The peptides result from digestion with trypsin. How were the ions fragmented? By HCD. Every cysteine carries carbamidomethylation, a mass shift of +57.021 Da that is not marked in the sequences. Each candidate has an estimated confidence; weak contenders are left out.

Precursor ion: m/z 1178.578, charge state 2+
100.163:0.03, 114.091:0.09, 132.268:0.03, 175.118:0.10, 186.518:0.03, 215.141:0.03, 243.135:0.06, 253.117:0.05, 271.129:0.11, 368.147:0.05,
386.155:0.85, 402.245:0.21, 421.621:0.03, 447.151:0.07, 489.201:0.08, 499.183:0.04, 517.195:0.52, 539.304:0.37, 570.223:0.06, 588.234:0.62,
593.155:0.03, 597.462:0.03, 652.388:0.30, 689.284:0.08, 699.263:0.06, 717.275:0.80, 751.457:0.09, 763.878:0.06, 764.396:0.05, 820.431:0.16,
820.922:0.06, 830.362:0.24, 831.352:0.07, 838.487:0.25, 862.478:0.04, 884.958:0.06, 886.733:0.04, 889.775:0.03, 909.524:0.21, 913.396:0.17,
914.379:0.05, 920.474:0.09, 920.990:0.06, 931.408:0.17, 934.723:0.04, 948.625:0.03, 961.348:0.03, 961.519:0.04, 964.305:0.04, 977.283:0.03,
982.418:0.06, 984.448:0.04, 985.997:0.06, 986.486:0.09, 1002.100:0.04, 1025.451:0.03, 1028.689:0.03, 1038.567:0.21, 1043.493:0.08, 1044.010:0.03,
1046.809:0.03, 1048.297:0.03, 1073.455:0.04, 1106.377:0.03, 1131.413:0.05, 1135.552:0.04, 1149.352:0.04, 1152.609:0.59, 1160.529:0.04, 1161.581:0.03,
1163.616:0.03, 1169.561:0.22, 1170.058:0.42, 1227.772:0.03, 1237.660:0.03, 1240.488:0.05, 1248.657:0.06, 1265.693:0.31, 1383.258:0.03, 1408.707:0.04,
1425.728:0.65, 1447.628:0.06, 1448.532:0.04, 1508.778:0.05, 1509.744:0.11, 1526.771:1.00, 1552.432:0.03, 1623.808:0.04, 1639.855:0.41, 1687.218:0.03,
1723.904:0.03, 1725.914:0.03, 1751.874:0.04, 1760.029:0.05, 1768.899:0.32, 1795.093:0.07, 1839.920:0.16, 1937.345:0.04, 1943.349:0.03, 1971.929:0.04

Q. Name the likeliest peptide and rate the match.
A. [Acetyl]-VEDMAELTCLNEASVLHNLR
How sure: 0.90

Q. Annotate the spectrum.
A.
mz,ion
114.091,a1
175.118,y1
243.135,a2
253.117,b2-H2O
271.129,b2
368.147,b3-H2O
386.155,b3
402.245,y3
447.151,int. EDMA
489.201,a4
499.183,b4-H2O
517.195,b4
539.304,y4
570.223,b5-H2O
588.234,b5
652.388,y5
689.284,a6
699.263,b6-H2O
717.275,b6
751.457,y6
820.431,y14 2+
830.362,b7
838.487,y7
884.958,y15 2+
909.524,y8
913.396,b8-H2O
920.474,y16 2+
931.408,b8
985.997,y17 2+
1038.567,y9
1152.609,y10
1169.561,precursor-H2O 2+
1170.058,precursor-NH3 2+
1248.657,y11-NH3
1265.693,y11
1408.707,y12-NH3
1425.728,y12
1509.744,y13-NH3
1526.771,y13
1639.855,y14
1751.874,y15-NH3
1768.899,y15
1839.920,y16

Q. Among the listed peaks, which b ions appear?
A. b2, b3, b4, b5, b6, b7 and b8.